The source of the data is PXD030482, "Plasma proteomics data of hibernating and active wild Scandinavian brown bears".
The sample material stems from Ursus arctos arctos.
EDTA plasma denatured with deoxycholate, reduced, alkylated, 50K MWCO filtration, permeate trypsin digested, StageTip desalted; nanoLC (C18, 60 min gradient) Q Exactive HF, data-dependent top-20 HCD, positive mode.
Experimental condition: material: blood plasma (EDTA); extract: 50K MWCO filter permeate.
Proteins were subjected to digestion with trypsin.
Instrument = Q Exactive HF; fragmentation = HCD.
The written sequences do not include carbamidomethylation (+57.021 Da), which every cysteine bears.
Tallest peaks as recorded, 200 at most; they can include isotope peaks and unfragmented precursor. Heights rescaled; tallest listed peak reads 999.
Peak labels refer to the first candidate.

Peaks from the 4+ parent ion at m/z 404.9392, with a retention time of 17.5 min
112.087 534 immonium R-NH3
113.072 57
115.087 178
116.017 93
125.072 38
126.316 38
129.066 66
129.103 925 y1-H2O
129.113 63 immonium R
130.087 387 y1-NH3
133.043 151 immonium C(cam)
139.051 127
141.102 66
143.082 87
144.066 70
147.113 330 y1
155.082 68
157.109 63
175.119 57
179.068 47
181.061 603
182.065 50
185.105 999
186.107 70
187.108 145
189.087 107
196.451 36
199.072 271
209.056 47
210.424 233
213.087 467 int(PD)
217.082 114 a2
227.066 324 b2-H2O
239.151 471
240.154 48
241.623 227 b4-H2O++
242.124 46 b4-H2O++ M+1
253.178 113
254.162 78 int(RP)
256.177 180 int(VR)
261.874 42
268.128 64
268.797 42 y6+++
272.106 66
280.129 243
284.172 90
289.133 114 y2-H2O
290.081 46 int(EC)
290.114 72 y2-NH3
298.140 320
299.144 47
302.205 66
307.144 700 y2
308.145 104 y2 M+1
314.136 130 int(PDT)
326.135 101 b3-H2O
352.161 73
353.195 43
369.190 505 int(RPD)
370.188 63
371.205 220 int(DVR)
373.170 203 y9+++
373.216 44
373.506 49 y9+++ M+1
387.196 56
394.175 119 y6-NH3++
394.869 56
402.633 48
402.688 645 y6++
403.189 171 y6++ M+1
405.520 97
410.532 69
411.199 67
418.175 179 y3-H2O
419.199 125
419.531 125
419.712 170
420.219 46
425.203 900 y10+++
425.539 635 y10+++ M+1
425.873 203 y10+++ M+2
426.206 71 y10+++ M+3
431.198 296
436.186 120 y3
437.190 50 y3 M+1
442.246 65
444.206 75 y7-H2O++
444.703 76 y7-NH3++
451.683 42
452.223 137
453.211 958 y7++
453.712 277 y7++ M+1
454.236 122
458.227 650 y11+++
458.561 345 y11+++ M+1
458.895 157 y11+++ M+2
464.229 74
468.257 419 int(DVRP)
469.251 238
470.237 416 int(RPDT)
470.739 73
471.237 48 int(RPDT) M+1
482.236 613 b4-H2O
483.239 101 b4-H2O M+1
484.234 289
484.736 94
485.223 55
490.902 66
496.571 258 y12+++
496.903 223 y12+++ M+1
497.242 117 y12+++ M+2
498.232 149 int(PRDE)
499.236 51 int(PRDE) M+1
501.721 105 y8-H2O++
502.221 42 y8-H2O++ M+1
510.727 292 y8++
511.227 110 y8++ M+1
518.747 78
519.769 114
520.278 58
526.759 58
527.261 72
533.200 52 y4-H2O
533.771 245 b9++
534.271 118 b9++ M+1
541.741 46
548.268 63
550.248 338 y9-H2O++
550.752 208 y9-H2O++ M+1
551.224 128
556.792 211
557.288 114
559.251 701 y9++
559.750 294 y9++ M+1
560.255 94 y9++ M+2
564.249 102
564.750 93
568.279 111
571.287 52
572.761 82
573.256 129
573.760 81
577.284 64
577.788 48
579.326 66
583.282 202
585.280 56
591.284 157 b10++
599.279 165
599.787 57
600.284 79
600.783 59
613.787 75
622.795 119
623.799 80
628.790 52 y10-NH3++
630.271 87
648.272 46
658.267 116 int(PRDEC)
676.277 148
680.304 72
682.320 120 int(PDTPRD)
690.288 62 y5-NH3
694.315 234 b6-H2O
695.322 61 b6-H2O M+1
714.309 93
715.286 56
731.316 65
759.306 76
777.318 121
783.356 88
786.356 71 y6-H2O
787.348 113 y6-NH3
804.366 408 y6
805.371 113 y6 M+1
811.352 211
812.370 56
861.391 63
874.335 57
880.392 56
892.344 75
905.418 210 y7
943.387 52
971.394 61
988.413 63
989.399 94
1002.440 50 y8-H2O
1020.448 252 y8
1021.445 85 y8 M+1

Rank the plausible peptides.
1. EDVRPDTPRDECK, 99%

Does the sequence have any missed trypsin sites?
Cleavage was missed after R9, for a total of 1.

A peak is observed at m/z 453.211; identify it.
What appears at m/z 453.211 is y7++, namely the last 7 residues (TPRDECK), charge 2+.

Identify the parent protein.
Serotransferrin (TF, A0A452RUE7, Ursus americanus), residues 353 to 365; number of other genes with the same peptide: 2.